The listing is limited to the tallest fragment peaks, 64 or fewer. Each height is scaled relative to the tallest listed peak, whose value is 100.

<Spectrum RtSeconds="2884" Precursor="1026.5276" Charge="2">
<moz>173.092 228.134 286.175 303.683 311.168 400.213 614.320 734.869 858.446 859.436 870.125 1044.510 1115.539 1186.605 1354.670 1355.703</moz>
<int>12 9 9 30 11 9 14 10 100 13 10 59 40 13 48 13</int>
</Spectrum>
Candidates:
#1 LAREGSFPVPHYWEHVK (60%)
Precursor neutral mass: 2051.041 Da
Labelled peaks:
- b6, 614.320
- b8, 858.446
- b12, 1354.670

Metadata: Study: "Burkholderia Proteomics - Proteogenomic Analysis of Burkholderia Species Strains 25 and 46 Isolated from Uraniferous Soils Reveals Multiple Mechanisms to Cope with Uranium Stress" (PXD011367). Sample from Burkholderia sp. H5.7(2011). Sample conditions: strain: SRS-46; genome: SAMN08567954; material: cells; treatment: untreated (no uranium); dose: 0 µM uranium; time: 1 day; medium: 4 M medium with 0.04% yeast extract. Proteolysis: trypsin. Instrument of acquisition: Q Exactive.